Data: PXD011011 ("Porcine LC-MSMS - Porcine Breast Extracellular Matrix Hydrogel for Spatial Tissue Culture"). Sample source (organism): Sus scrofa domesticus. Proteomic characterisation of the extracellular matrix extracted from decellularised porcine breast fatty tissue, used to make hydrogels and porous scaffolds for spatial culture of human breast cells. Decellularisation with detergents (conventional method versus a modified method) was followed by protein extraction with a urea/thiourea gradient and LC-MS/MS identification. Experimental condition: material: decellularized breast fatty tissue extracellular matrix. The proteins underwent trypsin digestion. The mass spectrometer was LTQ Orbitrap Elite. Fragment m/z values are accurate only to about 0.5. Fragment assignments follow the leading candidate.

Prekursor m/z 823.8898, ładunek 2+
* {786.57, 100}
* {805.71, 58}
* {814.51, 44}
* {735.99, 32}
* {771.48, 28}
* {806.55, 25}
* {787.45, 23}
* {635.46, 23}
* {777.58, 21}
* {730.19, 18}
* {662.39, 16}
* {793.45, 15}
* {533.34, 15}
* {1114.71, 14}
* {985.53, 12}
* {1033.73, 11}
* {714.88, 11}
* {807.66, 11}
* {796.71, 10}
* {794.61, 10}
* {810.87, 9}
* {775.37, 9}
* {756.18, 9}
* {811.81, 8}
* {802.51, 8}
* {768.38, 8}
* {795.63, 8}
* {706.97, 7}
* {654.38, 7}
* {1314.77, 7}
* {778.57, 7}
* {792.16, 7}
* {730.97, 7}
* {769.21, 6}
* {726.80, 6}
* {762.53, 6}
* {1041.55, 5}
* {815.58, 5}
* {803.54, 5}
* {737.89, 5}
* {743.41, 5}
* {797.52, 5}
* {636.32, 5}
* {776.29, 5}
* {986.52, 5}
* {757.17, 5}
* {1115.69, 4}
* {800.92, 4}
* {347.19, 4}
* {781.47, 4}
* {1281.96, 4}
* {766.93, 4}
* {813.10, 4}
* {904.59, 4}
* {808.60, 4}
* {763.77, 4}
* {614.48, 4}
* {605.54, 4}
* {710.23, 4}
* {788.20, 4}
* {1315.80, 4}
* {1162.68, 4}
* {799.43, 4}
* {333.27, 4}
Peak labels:
  333.27 y3
  533.34 y5
  662.39 y6
  775.37 y7
  904.59 y8
  1033.73 y9
  1162.68 y10
  614.48 b5
  743.41 b6
  985.53 b8
  1114.71 b9
  1314.77 b11
  735.99 b12++
  771.48 b13++
  814.51 parent-H2O++
  776.29 y7 isotope
  986.52 b8 isotope
  1115.69 b9 isotope
  1315.80 b11 isotope
Proposed sequence: IEELEEEIEAERAS
Confidence in the match: 99%
Elemental formula: C68H111N17O30; Error: -2.0 ppm; Intensity explained: 31%; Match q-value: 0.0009; Cleavage: one end was not made by the enzyme